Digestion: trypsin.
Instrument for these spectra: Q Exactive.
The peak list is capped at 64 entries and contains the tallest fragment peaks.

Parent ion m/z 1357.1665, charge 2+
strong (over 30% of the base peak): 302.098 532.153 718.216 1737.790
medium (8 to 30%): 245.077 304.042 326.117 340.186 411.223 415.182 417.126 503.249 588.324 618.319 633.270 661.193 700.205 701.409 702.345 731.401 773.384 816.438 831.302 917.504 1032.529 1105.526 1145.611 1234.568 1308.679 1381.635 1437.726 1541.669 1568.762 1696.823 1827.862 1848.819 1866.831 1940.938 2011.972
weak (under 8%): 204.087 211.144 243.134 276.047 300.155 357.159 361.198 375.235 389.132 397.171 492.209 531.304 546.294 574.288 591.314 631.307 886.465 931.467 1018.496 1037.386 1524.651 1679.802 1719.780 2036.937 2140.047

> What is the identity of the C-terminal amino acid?
Arginine (R)

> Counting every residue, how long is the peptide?
It contains 23 residues.

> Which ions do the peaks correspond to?
375.235 → y3
618.319 → y5
731.401 → y6
917.504 → y8
1032.529 → y9
1145.611 → y10
1308.679 → y11
1437.726 → y12
1568.762 → y13
1696.823 → y14
1827.862 → y15
1940.938 → y16
2011.972 → y17
2140.047 → y18
411.223 → b4
574.288 → b5
702.345 → b6
773.384 → b7
886.465 → b8
1679.802 → y14-NH3
1866.831 → b16-NH3
546.294 → a5
340.186 → PIE internal
492.209 → EYQA internal
503.249 → PIEY internal
631.307 → PIEYQ internal

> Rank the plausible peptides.
APIEYQALMQMEYLDSVINESLR
How sure: 0.99
Alternatives: none

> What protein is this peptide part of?
unspecific monooxygenase (LOC127355582, A0A8C4H5X9), residues 356 to 378; number of other genes with the same peptide: 1.